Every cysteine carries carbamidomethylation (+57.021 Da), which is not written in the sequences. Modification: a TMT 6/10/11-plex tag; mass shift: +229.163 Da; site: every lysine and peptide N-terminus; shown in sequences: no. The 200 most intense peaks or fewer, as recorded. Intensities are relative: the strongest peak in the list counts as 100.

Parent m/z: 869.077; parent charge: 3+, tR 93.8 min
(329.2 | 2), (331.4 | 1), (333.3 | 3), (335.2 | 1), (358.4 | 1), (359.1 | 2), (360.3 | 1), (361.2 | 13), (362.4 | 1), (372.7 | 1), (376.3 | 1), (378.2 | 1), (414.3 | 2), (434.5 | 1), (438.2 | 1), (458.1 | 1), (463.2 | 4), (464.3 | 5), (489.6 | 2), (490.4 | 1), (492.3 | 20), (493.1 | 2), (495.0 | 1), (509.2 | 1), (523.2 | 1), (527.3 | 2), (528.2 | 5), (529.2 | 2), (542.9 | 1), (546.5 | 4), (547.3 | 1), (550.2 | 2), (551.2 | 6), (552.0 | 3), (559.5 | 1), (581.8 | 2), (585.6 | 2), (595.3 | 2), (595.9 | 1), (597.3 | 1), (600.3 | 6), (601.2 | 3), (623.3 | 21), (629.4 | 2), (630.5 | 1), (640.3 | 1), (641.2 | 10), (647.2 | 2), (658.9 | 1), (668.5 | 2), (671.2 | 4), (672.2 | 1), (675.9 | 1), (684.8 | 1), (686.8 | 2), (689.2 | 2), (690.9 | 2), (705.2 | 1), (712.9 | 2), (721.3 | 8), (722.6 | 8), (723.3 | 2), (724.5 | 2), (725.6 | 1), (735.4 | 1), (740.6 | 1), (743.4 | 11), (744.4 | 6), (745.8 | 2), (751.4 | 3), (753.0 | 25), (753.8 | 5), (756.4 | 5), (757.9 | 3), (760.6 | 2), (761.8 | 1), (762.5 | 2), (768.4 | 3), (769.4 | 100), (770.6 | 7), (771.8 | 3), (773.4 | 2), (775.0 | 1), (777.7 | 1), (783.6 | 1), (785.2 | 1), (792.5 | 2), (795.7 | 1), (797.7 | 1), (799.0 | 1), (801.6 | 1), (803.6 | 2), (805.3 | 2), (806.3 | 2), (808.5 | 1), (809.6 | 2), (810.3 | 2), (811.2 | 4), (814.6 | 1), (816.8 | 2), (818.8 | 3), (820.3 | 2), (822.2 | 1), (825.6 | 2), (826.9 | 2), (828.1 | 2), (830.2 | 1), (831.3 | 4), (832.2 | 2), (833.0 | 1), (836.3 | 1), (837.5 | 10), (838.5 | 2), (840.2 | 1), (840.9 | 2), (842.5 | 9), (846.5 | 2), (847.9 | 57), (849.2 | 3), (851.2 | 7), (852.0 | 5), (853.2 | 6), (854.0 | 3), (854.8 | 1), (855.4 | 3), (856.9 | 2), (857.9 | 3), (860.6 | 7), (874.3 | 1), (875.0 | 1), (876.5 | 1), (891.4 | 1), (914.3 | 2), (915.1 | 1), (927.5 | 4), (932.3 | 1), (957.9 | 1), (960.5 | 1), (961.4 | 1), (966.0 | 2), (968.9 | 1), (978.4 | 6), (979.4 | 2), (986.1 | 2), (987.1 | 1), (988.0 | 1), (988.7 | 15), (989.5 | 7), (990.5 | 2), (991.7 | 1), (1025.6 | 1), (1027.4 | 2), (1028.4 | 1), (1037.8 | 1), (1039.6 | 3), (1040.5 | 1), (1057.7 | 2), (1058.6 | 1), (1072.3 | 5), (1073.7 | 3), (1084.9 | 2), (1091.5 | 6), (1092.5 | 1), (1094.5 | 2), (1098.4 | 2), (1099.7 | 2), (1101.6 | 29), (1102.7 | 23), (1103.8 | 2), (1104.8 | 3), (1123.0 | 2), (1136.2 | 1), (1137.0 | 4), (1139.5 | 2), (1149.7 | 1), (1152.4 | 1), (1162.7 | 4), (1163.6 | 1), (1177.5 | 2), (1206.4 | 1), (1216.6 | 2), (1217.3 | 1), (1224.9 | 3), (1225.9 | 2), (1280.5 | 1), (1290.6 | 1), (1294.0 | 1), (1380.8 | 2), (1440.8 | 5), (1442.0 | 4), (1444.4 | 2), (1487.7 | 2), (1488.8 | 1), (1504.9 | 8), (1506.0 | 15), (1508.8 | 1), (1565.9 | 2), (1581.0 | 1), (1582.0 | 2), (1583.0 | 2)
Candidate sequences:
1. VAQTGGMNIPNMALM(+15.99)CAHQCR - near certain, 99%
PTMs: oxidation on M15 | Theoretical neutral mass: 2604.2054 Da | Matched intensity: 21% | Bonds covered: 11 of 20 | Protein: Fascin-like domain-containing protein (PAPYR_8497, A0ABQ8UF56) | Position in protein: 57-77 | Measured neutral mass: 2604.209 Da
Matched peaks:
463.2  y3
600.3  y4
601.2  y4 M+1
629.4  b4
630.5  b4 M+1
743.4  b6
744.4  b6 M+1
753.0  y12^2+
831.3  y6
832.2  y6 M+1
978.4  y7
979.4  y7 M+1
988.7  b8
989.5  b8 M+1
1039.6  y18^2+
1072.3  b18^2+
1091.5  y8
1092.5  y8 M+1
1101.6  b9
1102.7  b9 M+1
1162.7  y9
1163.6  y9 M+1

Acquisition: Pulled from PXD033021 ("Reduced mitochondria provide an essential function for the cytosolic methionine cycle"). Organism: Paratrimastix pyriformis. Sample details: material: cells; tmt channels: differential centrifugation subcellular fractions (LOPIT). The peptides result from digestion with trypsin. Measured on Orbitrap Fusion (CID). MS2 resolution: low (0.5 m/z tolerance).